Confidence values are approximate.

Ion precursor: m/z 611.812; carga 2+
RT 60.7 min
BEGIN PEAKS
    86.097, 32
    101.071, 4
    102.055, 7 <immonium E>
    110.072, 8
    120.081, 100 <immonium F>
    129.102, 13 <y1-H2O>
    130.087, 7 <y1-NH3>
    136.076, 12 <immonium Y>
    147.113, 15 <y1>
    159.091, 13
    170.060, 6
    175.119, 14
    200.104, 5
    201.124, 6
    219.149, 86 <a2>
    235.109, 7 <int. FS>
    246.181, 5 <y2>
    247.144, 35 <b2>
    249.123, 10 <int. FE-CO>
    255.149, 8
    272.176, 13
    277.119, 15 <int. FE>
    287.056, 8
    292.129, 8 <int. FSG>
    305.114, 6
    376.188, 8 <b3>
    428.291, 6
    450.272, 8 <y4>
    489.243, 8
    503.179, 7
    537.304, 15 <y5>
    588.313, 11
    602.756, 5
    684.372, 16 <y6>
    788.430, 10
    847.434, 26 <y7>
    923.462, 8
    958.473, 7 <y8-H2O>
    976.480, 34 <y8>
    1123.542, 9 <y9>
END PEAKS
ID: VFEYFSGFVK
Probability correct: 0.99
Not ruled out: none
Mods: none; Formula: C62H83N11O15; Cleavages seen: 8 of 9; Protein's organism: Psylliodes chrysocephalus; Precursor neutral mass: 1221.609 Da

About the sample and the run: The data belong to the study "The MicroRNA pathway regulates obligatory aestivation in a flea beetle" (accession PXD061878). The sample under study is from Psylliodes chrysocephalus. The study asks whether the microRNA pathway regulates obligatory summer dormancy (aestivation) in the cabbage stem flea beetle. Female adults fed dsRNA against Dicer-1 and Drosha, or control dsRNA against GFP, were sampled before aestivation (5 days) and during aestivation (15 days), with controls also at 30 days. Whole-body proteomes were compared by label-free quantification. Sample conditions: material: whole body, adult females (pool of 4). The protease used was trypsin. Acquisition details: instrument Q Exactive, fragmentation HCD.